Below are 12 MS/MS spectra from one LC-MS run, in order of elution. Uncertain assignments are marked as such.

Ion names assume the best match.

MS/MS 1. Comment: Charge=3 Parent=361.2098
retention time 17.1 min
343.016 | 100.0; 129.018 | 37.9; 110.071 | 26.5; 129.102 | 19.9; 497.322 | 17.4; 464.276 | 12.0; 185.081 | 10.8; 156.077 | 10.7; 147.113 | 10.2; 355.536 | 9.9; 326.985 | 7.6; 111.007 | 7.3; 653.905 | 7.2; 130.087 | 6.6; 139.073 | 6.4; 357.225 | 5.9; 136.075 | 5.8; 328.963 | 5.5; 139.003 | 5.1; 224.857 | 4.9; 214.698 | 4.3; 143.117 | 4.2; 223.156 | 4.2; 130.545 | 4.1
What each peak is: none made
Candidates, best first: no peptide assigned

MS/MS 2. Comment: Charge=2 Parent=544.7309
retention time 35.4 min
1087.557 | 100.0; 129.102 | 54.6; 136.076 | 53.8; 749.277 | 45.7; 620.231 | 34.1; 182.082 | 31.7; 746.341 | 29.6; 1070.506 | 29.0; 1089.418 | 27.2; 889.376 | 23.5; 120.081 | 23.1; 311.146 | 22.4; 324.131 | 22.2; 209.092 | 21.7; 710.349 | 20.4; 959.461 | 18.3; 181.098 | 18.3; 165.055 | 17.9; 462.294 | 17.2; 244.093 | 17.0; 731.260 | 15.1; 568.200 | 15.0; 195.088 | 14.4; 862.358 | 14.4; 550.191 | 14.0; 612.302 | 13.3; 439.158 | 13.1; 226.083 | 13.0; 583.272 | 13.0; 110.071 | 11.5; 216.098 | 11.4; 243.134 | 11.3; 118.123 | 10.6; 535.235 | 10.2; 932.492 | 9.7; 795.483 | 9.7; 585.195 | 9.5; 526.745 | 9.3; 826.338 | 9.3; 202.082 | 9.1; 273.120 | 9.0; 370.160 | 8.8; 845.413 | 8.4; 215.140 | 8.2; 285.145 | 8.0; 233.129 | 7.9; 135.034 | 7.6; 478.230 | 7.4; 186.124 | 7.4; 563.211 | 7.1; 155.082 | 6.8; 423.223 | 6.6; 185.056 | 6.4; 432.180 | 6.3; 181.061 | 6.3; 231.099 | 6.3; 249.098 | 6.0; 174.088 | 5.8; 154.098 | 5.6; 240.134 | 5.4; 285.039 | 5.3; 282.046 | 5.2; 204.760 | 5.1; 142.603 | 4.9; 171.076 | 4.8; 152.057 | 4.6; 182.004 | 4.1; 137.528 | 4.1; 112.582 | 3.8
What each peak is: 110.07: immonium H; 136.08: immonium Y; 182.08: y1+; 209.09: b2-H2O+; 324.13: internal EGH; 439.16: internal GHED; 563.21: y4+; 620.23: y5+; 731.26: y6-H2O+; 749.28: y6+; 862.36: y7+; 889.38: b8-H2O+
Candidates, best first: {"EPIEGHEDY": "high"}
Modifications: none | Cleavages seen: 5 of 8 | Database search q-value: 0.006 | Protein match: Ubiquitin domain-containing protein UBFD1 (UBFD1, O14562) | Position in protein: 262-270

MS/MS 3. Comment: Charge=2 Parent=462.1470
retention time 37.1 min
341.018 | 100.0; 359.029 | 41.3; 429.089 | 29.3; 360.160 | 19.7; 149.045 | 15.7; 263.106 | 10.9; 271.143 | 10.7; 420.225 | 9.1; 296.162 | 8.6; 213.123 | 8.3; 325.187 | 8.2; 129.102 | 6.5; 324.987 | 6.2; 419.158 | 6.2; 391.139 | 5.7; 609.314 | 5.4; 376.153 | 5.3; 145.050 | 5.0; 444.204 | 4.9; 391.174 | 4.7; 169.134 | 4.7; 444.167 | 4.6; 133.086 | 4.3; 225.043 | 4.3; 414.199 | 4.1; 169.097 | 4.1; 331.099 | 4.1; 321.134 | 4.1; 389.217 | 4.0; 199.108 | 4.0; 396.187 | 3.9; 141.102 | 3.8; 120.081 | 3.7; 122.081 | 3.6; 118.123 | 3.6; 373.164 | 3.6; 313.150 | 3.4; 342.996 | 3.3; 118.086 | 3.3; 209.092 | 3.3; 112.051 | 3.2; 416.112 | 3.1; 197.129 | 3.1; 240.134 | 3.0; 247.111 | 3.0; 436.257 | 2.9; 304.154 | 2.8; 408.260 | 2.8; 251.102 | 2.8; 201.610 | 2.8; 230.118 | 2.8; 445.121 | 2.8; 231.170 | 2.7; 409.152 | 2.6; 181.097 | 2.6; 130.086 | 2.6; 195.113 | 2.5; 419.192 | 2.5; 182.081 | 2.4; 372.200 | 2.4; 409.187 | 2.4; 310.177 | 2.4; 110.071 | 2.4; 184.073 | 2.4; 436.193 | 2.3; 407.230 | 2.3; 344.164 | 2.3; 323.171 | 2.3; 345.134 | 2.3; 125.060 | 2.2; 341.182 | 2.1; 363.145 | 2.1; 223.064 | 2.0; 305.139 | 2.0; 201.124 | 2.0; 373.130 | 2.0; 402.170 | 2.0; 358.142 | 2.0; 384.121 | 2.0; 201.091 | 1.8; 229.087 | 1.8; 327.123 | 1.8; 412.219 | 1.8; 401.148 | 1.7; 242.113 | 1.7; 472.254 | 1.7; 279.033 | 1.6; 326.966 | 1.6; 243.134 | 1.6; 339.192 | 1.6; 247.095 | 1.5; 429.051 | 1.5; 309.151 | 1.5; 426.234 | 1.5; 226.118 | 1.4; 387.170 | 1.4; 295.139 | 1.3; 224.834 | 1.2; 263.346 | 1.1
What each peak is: none made
Candidates, best first: not identified

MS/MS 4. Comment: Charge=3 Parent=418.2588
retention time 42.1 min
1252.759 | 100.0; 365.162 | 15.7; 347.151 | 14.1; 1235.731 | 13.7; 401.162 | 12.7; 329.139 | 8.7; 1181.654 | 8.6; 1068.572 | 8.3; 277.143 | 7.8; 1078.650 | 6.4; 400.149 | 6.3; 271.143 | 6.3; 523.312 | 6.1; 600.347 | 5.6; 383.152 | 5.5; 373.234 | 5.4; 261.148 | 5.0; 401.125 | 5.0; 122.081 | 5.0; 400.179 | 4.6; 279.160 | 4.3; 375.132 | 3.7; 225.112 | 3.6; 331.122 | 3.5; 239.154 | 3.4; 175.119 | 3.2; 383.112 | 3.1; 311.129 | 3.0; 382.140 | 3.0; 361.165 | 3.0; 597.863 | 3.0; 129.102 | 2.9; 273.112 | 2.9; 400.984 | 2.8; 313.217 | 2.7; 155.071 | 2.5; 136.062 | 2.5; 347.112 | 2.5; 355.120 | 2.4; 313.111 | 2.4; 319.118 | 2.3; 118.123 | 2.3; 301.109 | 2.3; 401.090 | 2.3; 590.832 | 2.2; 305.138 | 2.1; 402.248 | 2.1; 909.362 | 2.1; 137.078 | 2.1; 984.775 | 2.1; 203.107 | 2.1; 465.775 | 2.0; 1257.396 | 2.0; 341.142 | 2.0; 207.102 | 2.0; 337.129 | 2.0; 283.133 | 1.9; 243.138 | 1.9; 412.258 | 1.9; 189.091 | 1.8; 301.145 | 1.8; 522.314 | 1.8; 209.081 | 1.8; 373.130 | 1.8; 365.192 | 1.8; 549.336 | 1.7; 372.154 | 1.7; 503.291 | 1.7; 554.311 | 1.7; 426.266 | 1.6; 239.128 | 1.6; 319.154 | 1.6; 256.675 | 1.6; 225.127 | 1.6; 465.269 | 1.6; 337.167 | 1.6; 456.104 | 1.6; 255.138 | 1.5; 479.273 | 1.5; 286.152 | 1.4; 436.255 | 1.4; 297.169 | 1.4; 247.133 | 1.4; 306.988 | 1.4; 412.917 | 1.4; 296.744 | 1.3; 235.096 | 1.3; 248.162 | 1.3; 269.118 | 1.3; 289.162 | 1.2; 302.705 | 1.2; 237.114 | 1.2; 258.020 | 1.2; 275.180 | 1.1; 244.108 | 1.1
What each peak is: 175.12: y1+; 289.16: y2+; 402.25: y3+; 412.26: precursor-H2O+++; 426.27: b7++; 503.29: y4+; 523.31: b4-NH3+; 600.35: y5+; 1078.65: b9+; 1252.76: precursor+
Candidates, best first: {"RLRNLPTINR": "fairly high"}
Modifications: none | Cleavages seen: 5 of 9 | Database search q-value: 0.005 | Protein match: Galectin-9 (LGALS9, O00182) | Position in protein: 332-341

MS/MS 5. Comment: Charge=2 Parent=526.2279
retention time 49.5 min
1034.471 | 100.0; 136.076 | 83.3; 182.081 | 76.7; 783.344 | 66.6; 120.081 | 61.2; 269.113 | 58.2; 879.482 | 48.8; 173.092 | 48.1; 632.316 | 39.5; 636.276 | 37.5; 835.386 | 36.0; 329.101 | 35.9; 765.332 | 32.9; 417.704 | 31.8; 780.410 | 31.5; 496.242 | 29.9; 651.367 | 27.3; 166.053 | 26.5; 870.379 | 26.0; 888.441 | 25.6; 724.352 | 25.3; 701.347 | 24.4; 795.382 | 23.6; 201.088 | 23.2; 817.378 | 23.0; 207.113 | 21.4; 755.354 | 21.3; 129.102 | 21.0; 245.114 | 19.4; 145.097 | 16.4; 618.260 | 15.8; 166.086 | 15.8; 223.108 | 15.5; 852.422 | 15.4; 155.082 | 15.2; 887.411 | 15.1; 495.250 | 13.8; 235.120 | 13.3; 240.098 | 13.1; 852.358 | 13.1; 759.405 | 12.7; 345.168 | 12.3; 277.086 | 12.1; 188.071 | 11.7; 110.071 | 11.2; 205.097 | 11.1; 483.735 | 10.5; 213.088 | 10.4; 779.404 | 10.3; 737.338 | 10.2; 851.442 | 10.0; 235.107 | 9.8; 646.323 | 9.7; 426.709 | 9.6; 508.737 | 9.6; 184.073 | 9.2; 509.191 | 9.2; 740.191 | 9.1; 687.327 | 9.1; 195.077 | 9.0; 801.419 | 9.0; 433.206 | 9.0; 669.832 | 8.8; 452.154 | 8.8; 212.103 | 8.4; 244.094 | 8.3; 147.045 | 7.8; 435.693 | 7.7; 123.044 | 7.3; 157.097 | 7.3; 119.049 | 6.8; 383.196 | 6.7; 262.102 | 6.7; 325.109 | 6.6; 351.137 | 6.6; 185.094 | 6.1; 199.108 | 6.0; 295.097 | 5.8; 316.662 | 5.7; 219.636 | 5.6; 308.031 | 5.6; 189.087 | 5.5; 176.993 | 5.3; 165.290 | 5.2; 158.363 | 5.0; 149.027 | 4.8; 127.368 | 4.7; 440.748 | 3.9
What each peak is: 110.07: immonium H; 120.08: immonium F; 136.08: immonium Y; 182.08: y1+; 235.12: b2+; 269.11: y2+; 345.17: b3-H2O+; 435.69: b8++; 618.26: b6-H2O+; 636.28: b6+; 755.35: a7+; 765.33: b7-H2O+; 783.34: b7+; 852.36: b8-H2O+; 870.38: b8+
Candidates, best first: {"HPQDSAFSY": "medium"}

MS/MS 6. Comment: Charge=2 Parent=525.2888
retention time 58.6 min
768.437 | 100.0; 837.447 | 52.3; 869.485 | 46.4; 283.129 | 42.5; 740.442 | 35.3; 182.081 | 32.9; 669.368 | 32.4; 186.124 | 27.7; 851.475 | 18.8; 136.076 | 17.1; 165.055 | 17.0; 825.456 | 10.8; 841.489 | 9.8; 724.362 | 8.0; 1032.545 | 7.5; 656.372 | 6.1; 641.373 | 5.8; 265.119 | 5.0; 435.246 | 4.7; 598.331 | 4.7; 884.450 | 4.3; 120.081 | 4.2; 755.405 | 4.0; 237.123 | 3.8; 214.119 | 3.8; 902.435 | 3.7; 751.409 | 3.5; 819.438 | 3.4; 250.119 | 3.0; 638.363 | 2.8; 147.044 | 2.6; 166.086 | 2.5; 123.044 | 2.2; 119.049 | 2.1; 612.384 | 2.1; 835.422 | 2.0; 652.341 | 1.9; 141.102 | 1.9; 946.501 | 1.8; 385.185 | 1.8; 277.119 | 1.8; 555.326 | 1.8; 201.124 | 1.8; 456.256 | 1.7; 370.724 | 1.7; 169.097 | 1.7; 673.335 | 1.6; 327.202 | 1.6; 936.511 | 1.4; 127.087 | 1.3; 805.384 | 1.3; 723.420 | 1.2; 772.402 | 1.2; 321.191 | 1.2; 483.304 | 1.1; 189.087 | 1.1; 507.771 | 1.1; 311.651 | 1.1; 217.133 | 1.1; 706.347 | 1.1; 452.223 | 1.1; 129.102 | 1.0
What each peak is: none made
Candidates, best first: none found
A peptide near this m/z would explain some peaks: NVIRDAVTY/2 at m/z 525.78, with 182.08: y1+; 214.12: b2+; 283.13: y2+; 327.20: b3+; 483.30: b4+; 598.33: b5+; 669.37: b6+; 724.36: y6+; 768.44: b7+; 837.45: y7+; 869.49: b8+; 936.51: y8+

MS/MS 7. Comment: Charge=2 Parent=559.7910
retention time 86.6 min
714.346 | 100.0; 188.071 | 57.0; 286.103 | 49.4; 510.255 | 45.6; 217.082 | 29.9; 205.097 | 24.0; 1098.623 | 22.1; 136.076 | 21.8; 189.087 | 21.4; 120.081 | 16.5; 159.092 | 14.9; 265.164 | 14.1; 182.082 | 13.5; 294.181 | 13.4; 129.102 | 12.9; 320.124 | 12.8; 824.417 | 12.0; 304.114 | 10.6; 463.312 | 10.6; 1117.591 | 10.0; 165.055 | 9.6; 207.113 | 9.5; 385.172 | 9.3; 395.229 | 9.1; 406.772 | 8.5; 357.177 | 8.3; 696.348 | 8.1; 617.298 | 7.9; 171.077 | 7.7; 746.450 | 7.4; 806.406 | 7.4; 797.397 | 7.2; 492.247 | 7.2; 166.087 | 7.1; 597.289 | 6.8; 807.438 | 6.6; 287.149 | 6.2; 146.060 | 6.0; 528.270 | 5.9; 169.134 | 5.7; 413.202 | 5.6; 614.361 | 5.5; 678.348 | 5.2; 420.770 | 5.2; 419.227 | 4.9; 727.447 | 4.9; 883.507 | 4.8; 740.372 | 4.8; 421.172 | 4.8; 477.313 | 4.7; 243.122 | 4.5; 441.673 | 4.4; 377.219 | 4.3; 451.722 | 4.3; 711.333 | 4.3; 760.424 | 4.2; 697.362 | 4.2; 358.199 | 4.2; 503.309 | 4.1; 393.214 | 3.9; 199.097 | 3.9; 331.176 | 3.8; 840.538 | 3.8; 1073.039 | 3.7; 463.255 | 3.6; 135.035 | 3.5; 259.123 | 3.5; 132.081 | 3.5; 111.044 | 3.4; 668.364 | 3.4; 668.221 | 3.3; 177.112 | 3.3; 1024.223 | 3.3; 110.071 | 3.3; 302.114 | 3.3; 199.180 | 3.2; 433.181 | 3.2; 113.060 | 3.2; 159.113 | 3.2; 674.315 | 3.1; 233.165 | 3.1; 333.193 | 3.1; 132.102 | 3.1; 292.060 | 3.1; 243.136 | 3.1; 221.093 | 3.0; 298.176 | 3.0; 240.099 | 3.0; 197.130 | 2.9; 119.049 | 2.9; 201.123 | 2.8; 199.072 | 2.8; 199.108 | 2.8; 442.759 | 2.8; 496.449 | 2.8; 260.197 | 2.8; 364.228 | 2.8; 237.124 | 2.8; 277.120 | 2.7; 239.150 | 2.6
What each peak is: 120.08: immonium F; 166.09: y1+; 169.13: a2+; 197.13: b2+; 294.18: y2+; 413.20: b4+; 492.25: b5-H2O+; 510.26: b5+; 597.29: b6+; 668.36: a7+; 678.35: b7-H2O+; 696.35: b7+
Candidates, best first: {"PVSEPSVEKF": "low"}

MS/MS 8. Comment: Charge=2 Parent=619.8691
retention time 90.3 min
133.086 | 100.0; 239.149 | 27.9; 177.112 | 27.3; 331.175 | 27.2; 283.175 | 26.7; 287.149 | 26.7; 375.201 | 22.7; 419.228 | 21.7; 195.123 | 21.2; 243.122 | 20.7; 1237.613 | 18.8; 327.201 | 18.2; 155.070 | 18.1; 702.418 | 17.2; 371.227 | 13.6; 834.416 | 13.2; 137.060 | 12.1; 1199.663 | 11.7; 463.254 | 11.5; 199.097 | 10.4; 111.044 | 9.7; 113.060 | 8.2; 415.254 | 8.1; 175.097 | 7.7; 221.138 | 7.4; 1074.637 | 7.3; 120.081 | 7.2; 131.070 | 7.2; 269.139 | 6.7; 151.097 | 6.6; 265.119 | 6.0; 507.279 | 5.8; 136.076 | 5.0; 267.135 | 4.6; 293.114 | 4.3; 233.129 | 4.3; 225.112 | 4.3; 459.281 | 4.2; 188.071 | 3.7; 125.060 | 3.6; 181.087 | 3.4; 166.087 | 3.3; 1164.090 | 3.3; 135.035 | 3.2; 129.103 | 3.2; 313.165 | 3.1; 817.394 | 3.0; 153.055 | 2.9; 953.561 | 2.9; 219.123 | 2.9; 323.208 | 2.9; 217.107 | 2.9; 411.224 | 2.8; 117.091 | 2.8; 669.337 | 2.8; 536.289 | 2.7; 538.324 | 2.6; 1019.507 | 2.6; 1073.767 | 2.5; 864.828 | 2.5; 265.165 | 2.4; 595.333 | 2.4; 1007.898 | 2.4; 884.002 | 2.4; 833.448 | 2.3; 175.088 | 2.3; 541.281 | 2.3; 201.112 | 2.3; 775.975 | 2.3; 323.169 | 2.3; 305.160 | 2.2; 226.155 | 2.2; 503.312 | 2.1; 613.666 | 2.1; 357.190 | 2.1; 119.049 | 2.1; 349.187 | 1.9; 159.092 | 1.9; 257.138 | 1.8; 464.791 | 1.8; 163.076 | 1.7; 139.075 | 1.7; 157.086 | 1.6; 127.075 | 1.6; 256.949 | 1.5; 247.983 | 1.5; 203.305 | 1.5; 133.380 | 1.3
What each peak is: none made
Candidates, best first: unassigned

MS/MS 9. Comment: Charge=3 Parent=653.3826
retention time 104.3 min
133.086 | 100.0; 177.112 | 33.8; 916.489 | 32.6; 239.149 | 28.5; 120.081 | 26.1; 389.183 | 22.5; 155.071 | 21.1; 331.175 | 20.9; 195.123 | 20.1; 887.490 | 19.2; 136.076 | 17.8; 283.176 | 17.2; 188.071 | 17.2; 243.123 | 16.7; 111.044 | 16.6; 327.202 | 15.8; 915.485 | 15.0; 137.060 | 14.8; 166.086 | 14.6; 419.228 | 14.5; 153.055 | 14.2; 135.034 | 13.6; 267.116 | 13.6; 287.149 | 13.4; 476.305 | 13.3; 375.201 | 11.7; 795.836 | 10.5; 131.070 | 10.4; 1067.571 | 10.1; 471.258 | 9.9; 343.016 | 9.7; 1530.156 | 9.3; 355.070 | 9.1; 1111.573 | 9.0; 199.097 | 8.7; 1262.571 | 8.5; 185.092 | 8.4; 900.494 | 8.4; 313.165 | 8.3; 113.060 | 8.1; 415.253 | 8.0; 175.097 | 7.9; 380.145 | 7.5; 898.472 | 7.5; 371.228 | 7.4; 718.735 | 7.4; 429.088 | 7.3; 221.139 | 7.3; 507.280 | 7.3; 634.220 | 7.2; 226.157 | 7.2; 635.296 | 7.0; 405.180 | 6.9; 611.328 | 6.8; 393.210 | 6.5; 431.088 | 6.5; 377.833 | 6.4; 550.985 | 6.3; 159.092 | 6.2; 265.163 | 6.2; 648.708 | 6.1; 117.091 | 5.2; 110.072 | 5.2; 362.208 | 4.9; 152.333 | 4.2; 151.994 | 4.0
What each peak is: none made
Candidates, best first: not identified

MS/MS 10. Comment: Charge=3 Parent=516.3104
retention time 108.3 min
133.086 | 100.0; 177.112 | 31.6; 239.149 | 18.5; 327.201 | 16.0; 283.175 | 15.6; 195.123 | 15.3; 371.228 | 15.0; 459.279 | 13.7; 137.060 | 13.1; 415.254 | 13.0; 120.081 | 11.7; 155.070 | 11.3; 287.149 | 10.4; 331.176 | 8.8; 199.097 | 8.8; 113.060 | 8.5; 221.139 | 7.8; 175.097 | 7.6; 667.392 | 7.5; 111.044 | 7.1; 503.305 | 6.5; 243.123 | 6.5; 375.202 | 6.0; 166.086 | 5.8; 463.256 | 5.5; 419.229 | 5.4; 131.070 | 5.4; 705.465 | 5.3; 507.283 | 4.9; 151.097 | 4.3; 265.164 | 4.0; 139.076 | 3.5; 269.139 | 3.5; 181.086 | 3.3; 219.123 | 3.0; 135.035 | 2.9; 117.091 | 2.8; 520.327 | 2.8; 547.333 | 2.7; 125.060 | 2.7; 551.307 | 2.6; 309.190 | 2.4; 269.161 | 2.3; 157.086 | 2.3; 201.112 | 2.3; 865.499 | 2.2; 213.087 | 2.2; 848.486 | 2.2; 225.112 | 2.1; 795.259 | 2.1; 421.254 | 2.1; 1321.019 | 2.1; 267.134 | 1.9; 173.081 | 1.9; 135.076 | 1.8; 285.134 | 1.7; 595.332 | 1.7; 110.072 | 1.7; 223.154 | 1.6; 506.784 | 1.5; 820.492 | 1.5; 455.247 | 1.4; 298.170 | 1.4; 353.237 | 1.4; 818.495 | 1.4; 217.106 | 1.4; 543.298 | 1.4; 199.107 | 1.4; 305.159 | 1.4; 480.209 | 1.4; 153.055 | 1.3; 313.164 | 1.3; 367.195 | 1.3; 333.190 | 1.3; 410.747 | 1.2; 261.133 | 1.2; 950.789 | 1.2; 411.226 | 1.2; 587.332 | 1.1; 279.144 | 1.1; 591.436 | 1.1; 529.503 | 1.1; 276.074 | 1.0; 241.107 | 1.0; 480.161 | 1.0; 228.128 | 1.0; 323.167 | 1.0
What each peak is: none made
Candidates, best first: none found

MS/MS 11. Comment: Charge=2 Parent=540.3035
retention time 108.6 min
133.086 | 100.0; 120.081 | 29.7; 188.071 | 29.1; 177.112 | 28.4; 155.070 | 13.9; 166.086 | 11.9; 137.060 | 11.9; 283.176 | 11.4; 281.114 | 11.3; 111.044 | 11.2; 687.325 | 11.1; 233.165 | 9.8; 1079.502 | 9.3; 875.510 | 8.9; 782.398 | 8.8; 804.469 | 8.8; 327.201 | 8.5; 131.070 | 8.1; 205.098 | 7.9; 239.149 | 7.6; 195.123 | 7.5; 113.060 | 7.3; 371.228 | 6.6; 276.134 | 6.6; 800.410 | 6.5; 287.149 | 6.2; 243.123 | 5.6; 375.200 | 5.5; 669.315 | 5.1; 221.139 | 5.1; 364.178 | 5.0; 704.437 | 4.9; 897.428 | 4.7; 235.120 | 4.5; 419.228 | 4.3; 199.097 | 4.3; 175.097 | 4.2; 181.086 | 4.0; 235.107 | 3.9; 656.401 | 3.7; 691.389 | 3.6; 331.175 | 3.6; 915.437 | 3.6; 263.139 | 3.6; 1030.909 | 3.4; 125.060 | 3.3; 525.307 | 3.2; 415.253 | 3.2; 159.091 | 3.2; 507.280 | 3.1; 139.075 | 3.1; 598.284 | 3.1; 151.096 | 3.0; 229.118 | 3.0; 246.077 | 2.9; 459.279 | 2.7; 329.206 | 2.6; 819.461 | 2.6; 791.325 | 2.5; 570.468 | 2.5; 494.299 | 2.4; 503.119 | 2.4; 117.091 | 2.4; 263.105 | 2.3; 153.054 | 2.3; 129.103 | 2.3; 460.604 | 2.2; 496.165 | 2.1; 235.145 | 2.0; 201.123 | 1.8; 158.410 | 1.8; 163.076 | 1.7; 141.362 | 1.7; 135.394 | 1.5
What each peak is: none made
Candidates, best first: none found

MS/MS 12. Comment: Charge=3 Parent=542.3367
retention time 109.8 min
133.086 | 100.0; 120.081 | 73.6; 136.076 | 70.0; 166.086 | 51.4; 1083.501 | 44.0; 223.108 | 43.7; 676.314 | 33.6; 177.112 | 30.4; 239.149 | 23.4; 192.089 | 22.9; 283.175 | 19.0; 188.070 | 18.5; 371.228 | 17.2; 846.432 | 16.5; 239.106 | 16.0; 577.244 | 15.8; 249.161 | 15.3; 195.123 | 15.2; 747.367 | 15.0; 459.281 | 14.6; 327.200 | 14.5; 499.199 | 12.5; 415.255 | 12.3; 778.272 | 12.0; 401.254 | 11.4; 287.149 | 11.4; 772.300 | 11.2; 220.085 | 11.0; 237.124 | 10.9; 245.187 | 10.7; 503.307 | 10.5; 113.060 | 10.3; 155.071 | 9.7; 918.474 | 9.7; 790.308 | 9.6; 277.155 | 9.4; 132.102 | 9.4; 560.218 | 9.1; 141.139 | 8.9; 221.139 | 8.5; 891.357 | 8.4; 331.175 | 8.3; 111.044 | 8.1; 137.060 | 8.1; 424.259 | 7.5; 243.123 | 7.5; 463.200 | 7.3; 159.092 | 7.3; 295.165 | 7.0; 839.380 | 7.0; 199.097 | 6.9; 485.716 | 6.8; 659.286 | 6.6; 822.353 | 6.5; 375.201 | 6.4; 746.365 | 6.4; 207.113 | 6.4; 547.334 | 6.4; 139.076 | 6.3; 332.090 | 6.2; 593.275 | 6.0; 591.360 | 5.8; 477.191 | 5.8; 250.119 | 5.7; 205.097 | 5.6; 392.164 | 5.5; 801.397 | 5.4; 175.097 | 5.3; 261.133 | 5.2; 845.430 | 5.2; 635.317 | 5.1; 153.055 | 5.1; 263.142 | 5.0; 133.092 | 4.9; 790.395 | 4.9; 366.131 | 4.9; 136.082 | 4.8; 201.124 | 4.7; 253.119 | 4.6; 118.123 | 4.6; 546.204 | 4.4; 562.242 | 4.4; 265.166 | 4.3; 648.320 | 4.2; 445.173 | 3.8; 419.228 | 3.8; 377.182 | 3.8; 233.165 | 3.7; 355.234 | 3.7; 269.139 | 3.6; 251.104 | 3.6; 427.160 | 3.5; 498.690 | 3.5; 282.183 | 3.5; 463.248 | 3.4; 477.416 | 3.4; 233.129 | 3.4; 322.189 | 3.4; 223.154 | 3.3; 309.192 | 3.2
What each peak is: none made
Candidates, best first: no peptide assigned
A peptide near this m/z would explain some peaks: PYMANVYLI/2 at m/z 542.28, with 132.10: y1+; 245.19: y2+; 392.16: b3+; 463.20: b4+; 577.24: b5+; 676.31: b6+; 839.38: b7+

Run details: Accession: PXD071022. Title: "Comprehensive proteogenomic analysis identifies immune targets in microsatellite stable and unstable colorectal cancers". Sample source (organism): Homo sapiens. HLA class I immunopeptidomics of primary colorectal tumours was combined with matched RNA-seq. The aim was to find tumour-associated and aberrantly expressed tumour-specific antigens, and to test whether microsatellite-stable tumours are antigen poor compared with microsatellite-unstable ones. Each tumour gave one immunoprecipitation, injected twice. Sample details: material: primary tumor tissue (sigmoid colon); clinical group: colon adenocarcinoma; extract: HLA class I peptides (W6/32 immunoprecipitation). The peptides went into the measurement without being digested by a protease. The spectra were recorded on Orbitrap Ascend.